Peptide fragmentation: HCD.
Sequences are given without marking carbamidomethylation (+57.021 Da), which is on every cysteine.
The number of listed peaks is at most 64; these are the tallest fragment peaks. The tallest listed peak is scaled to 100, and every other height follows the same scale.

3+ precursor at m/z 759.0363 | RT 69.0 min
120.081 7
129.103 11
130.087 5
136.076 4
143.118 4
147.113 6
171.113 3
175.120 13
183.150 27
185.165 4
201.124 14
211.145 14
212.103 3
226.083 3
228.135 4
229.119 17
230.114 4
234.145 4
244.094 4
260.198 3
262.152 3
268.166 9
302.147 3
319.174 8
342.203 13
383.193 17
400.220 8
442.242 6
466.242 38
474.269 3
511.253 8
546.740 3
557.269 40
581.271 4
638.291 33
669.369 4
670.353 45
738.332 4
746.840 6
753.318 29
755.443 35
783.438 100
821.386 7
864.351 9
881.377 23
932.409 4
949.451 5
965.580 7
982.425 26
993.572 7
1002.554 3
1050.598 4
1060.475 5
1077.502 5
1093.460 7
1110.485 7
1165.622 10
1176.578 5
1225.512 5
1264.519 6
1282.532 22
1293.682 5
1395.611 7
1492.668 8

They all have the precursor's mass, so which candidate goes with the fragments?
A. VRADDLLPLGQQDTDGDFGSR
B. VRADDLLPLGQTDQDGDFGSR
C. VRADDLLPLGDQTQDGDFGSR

(C)
Match counts for b and y ions: 18 for A, 19 for B and 23 for C.

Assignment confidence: high, 99%
Assignments:
b2-NH3++: 120.081
internal LG-CO: 143.118
internal LG: 171.113
y1: 175.120
internal LP-CO: 183.150
internal DL-CO: 201.124
internal LP: 211.145
internal QT-H2O: 212.103
internal DL: 229.119
internal QT: 230.114
internal DQ: 244.094
y2: 262.152
internal PLG: 268.166
y3-NH3: 302.147
y3: 319.174
internal DLL: 342.203
internal PLGD: 383.193
b4: 442.242
y4: 466.242
internal PLGDQ: 511.253
y10-H2O++: 546.740
b5: 557.269
y5: 581.271
y6: 638.291
b6: 670.353
y14-NH3++: 738.332
y14++: 746.840
y7: 753.318
a7: 755.443
b7: 783.438
y8-NH3: 864.351
y8: 881.377
a9: 965.580
y9: 982.425
b9: 993.572
b10: 1050.598
y10-NH3: 1093.460
y10: 1110.485
b11: 1165.622
y11: 1225.512
y12-H2O: 1264.519
y12: 1282.532
b12: 1293.682
y13: 1395.611
y14: 1492.668